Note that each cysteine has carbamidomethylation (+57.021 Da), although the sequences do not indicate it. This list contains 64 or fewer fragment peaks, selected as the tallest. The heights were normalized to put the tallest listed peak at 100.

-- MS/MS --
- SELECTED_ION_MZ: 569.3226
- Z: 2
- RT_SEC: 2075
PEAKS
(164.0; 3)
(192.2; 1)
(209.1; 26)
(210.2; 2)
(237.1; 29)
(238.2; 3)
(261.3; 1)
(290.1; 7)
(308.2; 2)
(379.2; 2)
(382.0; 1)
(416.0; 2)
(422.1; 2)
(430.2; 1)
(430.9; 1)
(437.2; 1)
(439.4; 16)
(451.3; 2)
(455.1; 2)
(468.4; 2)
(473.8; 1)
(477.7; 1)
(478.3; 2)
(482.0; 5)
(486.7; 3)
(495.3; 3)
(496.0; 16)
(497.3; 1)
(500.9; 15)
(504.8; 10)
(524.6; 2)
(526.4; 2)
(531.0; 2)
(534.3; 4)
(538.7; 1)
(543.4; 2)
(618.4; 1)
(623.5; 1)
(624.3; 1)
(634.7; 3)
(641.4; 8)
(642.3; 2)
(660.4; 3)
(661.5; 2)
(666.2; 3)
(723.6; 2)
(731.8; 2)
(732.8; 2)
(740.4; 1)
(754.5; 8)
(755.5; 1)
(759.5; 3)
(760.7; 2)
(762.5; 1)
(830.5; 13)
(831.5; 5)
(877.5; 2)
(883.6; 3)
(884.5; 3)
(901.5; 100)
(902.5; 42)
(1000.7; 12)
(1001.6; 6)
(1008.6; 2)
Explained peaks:
m/z 237.1: b2
m/z 290.1: b3-H2O
m/z 379.2: b4
m/z 439.4: b8++
m/z 478.3: b5
m/z 496.0: b9++
m/z 500.9: y9++
m/z 660.4: y5
m/z 661.5: y5 isotope
m/z 759.5: y6
m/z 760.7: y6 isotope
m/z 830.5: y7
m/z 831.5: y7 isotope
m/z 883.6: y8-H2O
m/z 884.5: y8-NH3
m/z 901.5: y8
m/z 902.5: y8 isotope
m/z 1000.7: y9
m/z 1001.6: y9 isotope
Best hit: HVAAVRKDLE
Match confidence: 0.99
Modifications: none; Molecular formula: C49H84N16O15; Bond coverage: 7 of 9; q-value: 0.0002; From protein: Phospho-2-dehydro-3-deoxyheptonate aldolase, tyrosine-inhibited (aro4, Q9UT09); Protein positions: 258-267; Protein's organism: Schizosaccharomyces pombe; Observed mass: 1136.631 Da

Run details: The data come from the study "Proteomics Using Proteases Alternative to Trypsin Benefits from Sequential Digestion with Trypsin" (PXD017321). Derived from Schizosaccharomyces pombe OY26. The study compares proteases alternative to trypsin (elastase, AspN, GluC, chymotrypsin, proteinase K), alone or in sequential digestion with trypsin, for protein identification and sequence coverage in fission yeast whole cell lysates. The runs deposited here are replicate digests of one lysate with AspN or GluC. Sample details: strain: oy26; material: whole cell lysate; extract: in-gel digest with GluC. The proteins underwent Glu-C digestion. Instrument: LTQ Orbitrap Elite; fragmentation: CID. Fragment m/z values are accurate only to about 0.5.